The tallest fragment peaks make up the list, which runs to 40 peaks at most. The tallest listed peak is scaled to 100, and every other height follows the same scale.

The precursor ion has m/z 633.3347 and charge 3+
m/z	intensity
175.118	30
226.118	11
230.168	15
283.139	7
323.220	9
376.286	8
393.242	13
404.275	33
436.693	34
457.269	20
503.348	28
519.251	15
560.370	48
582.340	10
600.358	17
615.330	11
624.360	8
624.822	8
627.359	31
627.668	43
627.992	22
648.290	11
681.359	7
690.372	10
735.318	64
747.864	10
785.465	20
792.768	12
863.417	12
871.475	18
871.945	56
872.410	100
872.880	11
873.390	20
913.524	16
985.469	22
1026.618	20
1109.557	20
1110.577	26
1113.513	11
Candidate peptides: {"[+304.2071]-VVGPQQLHSETNER": "near certain, 99%"}
Molecular formula: C74[13C]7H133N23[15N]2O27; Error: -8.2 ppm; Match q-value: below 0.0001; Source protein: Mitochondrial import inner membrane translocase subunit Tim29 (TIMM29, Q9BSF4); Location: 198-211; Organism: Homo sapiens; Precursor neutral mass: 1896.982 Da
Fragment assignments:
- 735.32: y(6)
- 560.37: b(3)
- 627.67: precursor-NH3^3
- 436.69: y(7)^2
- 404.28: b(1)
- 175.12: y(1)
- 503.35: b(2)
- 985.47: y(8)
- 785.47: b(5)
- 1026.62: b(7)
- 913.52: b(6)
- 519.25: y(4)
- 226.12: internal PQ
- 648.29: y(5)
- 1113.51: y(9)
- 582.34: b(8)^2
- 747.86: y(13)^2
- 690.37: b(10)^2
- 376.29: a(1)
- 283.14: internal GPQ

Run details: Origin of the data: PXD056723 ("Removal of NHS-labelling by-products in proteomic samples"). Species listed for the study: Homo sapiens and Bos taurus. Conditions of this sample: strain: Expi293; material: cell line tryptic peptides; treatment: Tris quench. Peptides were generated by digestion with trypsin. Spectra were acquired by HCD fragmentation; the instrument was Orbitrap Ascend.